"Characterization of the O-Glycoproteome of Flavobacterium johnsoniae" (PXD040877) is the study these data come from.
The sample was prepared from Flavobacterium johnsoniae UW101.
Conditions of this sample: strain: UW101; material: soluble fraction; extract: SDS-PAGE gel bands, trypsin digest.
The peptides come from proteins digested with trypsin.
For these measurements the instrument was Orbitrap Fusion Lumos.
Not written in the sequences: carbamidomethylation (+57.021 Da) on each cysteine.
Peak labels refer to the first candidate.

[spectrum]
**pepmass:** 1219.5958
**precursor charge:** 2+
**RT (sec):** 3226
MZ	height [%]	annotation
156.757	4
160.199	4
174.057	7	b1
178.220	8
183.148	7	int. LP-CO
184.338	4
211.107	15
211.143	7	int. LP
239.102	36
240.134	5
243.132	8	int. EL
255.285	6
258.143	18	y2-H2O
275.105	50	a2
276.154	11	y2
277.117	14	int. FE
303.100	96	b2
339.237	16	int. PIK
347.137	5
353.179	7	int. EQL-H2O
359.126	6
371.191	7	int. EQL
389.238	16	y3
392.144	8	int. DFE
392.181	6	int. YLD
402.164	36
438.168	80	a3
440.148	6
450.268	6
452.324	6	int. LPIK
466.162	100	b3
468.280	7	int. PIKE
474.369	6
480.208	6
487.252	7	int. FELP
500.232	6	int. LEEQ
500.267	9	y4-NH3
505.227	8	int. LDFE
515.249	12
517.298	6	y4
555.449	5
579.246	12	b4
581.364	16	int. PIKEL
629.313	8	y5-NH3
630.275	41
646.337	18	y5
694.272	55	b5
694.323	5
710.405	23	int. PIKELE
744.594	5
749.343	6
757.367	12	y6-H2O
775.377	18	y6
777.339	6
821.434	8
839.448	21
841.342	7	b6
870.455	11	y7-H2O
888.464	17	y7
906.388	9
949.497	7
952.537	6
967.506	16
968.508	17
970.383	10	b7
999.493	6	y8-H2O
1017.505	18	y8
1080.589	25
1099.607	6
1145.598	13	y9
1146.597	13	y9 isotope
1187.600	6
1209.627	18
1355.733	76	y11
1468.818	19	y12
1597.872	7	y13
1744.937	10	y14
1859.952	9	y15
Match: [Acetyl]-MEYLDFELPIKELEEQLEK (prob. 99%)
PTMs: acetylation on the N-terminus; Chemical formula: C111H172N22O37S; Mass error: -8.4 ppm; Matched intensity: 70%; Cleavages seen: 16 of 18; Source protein: Acetyl-coenzyme A carboxylase carboxyl transferase subunit alpha (accA, A5FNY7); Species: Flavobacterium johnsoniae; Order not fixed by the main ion series: P9-I10, E18-K19